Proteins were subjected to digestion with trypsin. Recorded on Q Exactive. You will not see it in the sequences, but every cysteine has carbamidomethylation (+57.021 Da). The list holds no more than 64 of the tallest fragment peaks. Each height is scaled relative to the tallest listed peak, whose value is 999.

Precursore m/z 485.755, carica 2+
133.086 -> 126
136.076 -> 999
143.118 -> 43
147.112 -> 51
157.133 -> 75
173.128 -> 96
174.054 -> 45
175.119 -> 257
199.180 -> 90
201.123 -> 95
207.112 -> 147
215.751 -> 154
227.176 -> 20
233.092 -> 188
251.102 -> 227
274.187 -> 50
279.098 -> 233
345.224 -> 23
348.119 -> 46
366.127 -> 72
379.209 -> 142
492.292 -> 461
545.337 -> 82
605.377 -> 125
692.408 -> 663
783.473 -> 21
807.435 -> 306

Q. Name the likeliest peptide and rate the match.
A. YDSILGRF (confident)

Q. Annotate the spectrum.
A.
m/z 136.08: imm. Y
m/z 692.41: y6
m/z 492.29: y4
m/z 807.44: y7
m/z 279.10: b2
m/z 251.10: a2
m/z 379.21: y3
m/z 605.38: y5
m/z 173.13: internal SI-CO
m/z 201.12: internal SI
m/z 199.18: internal IL-CO
m/z 366.13: b3
m/z 348.12: b3-H2O
m/z 227.18: internal IL